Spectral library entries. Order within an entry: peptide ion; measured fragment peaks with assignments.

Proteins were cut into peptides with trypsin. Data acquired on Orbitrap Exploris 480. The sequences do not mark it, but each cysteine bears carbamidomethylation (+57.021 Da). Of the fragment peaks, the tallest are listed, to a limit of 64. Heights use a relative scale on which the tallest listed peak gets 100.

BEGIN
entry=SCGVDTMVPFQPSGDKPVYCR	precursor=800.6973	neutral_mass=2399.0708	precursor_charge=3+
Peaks
(120.081,1) [imm(F)] (129.102,3) (157.061,2)
(175.119,1) [y1] (213.033,3) (214.082,9)
(217.082,1) [int DT] (217.134,3) [int PF-CO] (218.060,1) [int CG]
(220.075,3) [a2] (233.095,1) [int TM] (245.129,5) [int PF]
(248.070,10) [b2] (262.155,2) (274.119,2)
(305.091,12) [b3] (317.128,2) [int CGV] (330.112,5) [int DTM-H2O]
(345.192,1) (348.122,3) [int DTM] (373.188,13) [int PFQ]
(376.164,5) [a4] (404.160,3) [b4] (428.213,1)
(432.154,1) [int CGVD] (447.191,2) [int VDTM] (472.256,1) [int VPFQ]
(485.236,1) [int PSGDK] (486.201,2) (498.213,1) [y3]
(504.212,2) (519.187,2) [b5] (602.224,2) [b6-H2O]
(603.280,1) (644.808,4) [y11-H2O(2+)] (694.333,10) [y5]
(729.318,1) (733.264,2) [b7-H2O] (751.275,2) [b7]
(822.429,14) [y6] (832.332,1) [b8-H2O] (844.413,1)
(850.337,1) [b8] (857.415,2) (937.455,1) [y7]
(994.478,3) [y8] (1081.507,5) [y9] (1109.604,2)
(1145.579,1) (1160.537,2) (1178.561,77) [y10]
(1289.595,18) [y11-NH3] (1306.622,7) [y11] (1418.651,1)
(1453.692,7) [y12] (1533.721,7) [y13-NH3] (1550.741,100) [y13]
(1632.787,1) [y14-NH3] (1649.813,17) [y14] (1780.855,2) [y15]
(1881.902,3) [y16] (1978.908,1) [y17-H2O] (1996.917,7) [y17]
(2153.008,4) [y19]
END
Reliability: near certain, 99%

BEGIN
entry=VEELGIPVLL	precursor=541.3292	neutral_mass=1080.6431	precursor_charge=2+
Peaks
(120.081,57) (129.102,14) (132.102,51) [y1]
(136.076,27) (157.134,24) (169.134,45)
(171.113,14) (175.119,10) (184.170,41)
(185.128,25) (185.165,12) (197.128,100)
(199.180,19) (201.124,27) [a2] (213.160,26)
(215.139,41) (225.124,10) (229.119,44) [b2]
(243.134,10) (245.187,83) [y2] (259.092,11)
(285.228,11) (296.197,11) (298.139,13)
(300.156,11) [int ELG] (310.212,55) [int IPV] (328.188,64)
(331.651,10) (332.144,12) (340.657,12)
(353.181,11) (357.175,14) (358.161,28) [b3]
(367.235,17) [int GIPV] (372.178,11) [int EEL] (398.125,16)
(411.188,16) (411.224,11) (413.274,11)
(427.112,16) (429.199,20) [int EELG] (441.306,26) [y4]
(471.243,13) [b4] (473.754,10) (491.233,17)
(500.273,12) [a5] (522.127,10) (524.271,11)
(528.266,39) [b5] (534.235,10) (552.248,42)
(593.923,10) (613.357,27) [a6] (625.319,17)
(641.349,70) [b6] (652.215,20) (663.282,13)
(667.352,13) (724.388,14) (809.477,14) [a8]
(837.472,14) [b8] (887.395,56) (904.420,35)
(922.431,36)
END
Reliability: near certain, 99%

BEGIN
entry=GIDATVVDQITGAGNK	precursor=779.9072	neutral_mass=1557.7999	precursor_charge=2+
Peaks
(110.071,4) (120.081,3) (129.102,10) [y1-H2O]
(136.076,4) (143.118,28) [a2] (147.113,4) [y1]
(159.076,3) [int TG] (171.113,15) [b2] (173.128,3) [int TV-CO]
(175.119,3) (187.071,3) [int DA] (199.144,3) [int VV]
(201.123,4) [int TV] (244.093,5) [int DQ] (254.150,5)
(261.156,4) [y2] (270.109,9) [int DAT-H2O] (286.140,30) [b3]
(288.119,7) [int DAT] (318.177,11) [y3] (327.130,8)
(329.182,4) [a4] (343.161,5) [int VDQ] (345.140,4)
(357.177,10) [b4] (369.177,13) (385.208,3)
(387.187,4) [int DATV] (389.215,6) [y4] (413.200,3)
(426.198,8) (430.230,3) [a5] (440.214,13) [b5-H2O]
(444.210,6) (446.236,24) [y5] (458.225,10) [b5]
(468.246,4) (494.262,4) (511.288,4)
(512.275,3) (530.256,3) [y6-NH3] (539.282,17) [b6-H2O]
(547.283,40) [y6] (557.293,6) [b6] (638.351,4) [b7-H2O]
(656.362,3) [b7] (660.367,15) [y7] (681.356,3)
(685.350,3) (751.424,8) (771.400,12)
(788.426,18) [y8] (886.431,3) [y9-NH3] (903.452,60) [y9]
(984.509,3) [y10-H2O] (985.497,5) [y10-NH3] (1002.521,100) [y10]
(1074.597,3) (1101.590,50) [y11] (1113.634,3)
(1202.637,35) [y12] (1273.677,9) [y13] (1370.688,4) [y14-H2O]
(1388.702,13) [y14]
END
Reliability: near certain, 99%

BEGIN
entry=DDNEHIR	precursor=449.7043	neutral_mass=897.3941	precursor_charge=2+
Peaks
(110.071,47) [imm(H)] (112.087,9) [imm(R-NH3)] (120.081,17)
(129.102,55) (130.086,23) (136.076,6)
(147.113,31) (157.134,8) (158.092,5) [y1-NH3]
(171.149,31) (175.119,39) [y1] (185.056,14)
(186.124,6) (199.144,6) (200.114,5)
(203.066,11) [a2] (204.135,9) (209.104,8)
(212.103,5) (223.155,9) (228.146,6)
(231.062,13) [b2] (235.148,9) (240.099,9)
(251.151,5) (257.124,16) (258.157,9)
(268.651,5) [y4-H2O(2+)] (288.204,18) [y2] (311.152,8)
(318.151,5) (322.187,17) (334.676,7) [y5(2+)]
(342.146,7) (379.712,6) (387.199,13)
(392.192,9) [y6(2+)] (397.676,6) (425.262,31) [y3]
(440.232,5) (460.240,7) (467.284,14)
(490.277,6) (534.267,33) (554.305,20) [y4]
(609.355,9) (623.361,5) (648.297,9)
(651.322,7) [y5-NH3] (666.404,12) (668.347,29) [y5]
(681.375,7) (682.365,11) (699.389,100)
(723.424,5) (725.039,7) (751.421,17)
(766.347,10) [y6-NH3] (777.411,6) (794.343,16)
(798.457,72) (863.367,11) (881.404,30)
(897.527,48)
END
Reliability: near certain, 99%